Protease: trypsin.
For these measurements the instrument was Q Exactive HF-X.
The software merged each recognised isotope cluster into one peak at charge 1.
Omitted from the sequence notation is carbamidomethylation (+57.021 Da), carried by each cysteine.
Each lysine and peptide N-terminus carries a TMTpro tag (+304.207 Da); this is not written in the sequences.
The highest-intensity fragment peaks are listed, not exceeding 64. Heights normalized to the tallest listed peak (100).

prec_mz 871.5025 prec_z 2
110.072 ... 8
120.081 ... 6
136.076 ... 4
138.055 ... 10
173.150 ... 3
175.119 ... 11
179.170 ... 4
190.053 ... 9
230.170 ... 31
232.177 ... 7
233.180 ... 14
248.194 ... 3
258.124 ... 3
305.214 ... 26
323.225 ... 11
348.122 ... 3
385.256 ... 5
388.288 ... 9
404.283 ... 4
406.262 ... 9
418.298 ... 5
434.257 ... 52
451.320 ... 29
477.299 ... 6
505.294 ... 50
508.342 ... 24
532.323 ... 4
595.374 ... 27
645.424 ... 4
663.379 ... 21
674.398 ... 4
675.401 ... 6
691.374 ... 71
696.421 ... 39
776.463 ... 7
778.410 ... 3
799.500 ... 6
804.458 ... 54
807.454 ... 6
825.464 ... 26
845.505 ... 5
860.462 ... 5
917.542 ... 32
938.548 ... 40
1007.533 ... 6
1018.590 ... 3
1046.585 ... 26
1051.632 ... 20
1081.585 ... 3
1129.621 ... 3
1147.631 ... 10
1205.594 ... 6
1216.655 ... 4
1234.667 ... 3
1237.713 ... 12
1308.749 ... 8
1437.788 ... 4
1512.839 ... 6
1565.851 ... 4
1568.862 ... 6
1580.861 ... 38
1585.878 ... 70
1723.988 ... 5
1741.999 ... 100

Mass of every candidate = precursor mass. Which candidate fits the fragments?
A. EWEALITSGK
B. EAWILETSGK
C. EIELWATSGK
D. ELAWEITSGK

B (EAWILETSGK). Matched ions (b and y): 9 for A, 17 for B, 9 for C and 11 for D.

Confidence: near certain
Peak annotations:
258.124,int. AW
305.214,tag ion
406.262,a1
434.257,b1
451.320,y1
477.299,a2
505.294,b2
508.342,y2
595.374,y3
663.379,a3
691.374,b3
696.421,y4
776.463,a4
804.458,b4
807.454,y5-H2O
825.464,y5
917.542,b5
938.548,y6
1018.590,a6
1046.585,b6
1051.632,y7
1129.621,b7-H2O
1147.631,b7
1216.655,b8-H2O
1234.667,b8
1237.713,y8
1308.749,y9
1741.999,prec